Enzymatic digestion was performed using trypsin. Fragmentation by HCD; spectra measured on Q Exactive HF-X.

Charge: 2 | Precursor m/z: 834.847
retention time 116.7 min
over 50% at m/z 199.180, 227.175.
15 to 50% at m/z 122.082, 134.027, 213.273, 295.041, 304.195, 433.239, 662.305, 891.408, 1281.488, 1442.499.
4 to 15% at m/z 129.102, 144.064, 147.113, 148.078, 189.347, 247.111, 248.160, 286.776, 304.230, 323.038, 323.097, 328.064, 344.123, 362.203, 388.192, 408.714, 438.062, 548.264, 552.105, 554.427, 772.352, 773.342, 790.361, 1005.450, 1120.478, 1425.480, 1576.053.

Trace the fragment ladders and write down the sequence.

The precursor ion at m/z 834.847 carries charge 2+, so its neutral mass is 1667.679 Da.

y series | from C-terminus | start H2O + H+ (19.018):
y1 147.113: +128.095 = K
y2 248.160: +101.047 = T
y3 362.203: +114.043 = N
y4 433.239: +71.036 = A
y5 548.264: +115.025 = D
y6 662.305: +114.041 = N
y7 790.361: +128.056 = Q
y8 891.408: +101.047 = T
y9 1005.450: +114.042 = N
y10 1120.478: +115.028 = D
y11 1281.488: +161.010 = C(+58.01)
y12 1442.499: +161.011 = C(+58.01)
Difference between MH+ and the last y ion: 226.19 = perhaps L/I + L/I

b series, N-terminal residue first, counted from a proton (1.007):
b2 227.175: +226.168 = perhaps L/I + L/I
b3 388.192: +161.017 = C(+58.01)

These singly charged ions give only part of the sequence: [226.168 Da]C[Carboxymethyl]C[Carboxymethyl]DNTQNDANTK.

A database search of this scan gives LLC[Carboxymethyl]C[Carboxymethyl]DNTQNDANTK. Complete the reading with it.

226.168 Da is LL, whose residues add up to 226.168.
Peptide mass: 1667.677 Da (calculated).

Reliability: near certain, 99%
Peak identities:
147.113: y1
248.160: y2
362.203: y3
433.239: y4
548.264: y5
662.305: y6
790.361: y7
891.408: y8
1005.450: y9
1120.478: y10
1281.488: y11
1442.499: y12
227.175: b2
388.192: b3
129.102: y1-H2O
772.352: y7-H2O
773.342: y7-NH3
1425.480: y12-NH3
199.180: a2
438.062: int C[Carboxymethyl]C[Carboxymethyl]D
552.105: int C[Carboxymethyl]C[Carboxymethyl]DN